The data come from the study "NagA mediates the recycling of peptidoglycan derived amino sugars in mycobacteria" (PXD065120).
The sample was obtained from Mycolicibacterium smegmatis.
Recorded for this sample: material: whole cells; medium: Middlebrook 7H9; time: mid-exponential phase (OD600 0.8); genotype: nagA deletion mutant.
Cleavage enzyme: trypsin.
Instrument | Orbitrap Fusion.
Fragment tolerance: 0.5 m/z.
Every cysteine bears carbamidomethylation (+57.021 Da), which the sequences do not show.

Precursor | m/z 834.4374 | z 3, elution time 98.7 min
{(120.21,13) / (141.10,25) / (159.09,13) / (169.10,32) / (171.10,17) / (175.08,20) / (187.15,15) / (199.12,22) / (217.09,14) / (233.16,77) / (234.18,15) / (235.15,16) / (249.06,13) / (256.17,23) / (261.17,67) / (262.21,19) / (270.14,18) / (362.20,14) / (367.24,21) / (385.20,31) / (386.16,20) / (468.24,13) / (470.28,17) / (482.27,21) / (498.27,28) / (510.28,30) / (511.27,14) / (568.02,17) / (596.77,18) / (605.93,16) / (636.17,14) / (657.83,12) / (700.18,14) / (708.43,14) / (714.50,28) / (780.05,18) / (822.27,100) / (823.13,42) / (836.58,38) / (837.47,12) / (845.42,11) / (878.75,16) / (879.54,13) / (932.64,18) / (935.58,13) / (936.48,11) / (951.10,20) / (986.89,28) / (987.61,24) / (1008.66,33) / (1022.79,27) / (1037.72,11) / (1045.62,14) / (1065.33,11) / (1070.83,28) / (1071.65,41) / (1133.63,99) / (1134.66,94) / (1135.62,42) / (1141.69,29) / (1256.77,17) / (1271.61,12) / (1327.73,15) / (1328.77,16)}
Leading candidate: IFTPASELPFAGHPTVGAAWYLR (0.99)
Share of listed intensity explained: 40%
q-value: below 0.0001
Order taken from the database: I1-F2, P4-A5, S6-E7, P9-F10, P14-T15, G17-A18, A19-L22
Assigned peaks: immonium F 120.21, immonium W 159.09, y1 175.08, a2 233.16, b2 261.17, y2-H2O 270.14, b3 362.20, y8++ 468.24, y11++ 636.17, y13++ 700.18, y5 708.43, y15++ 822.27, y7 836.58, y7 iso1 837.47, y16++ 878.75, y8 935.58, y18++ 986.89, y20++ 1070.83, y10 1133.63, y12 1327.73, y12 iso1 1328.77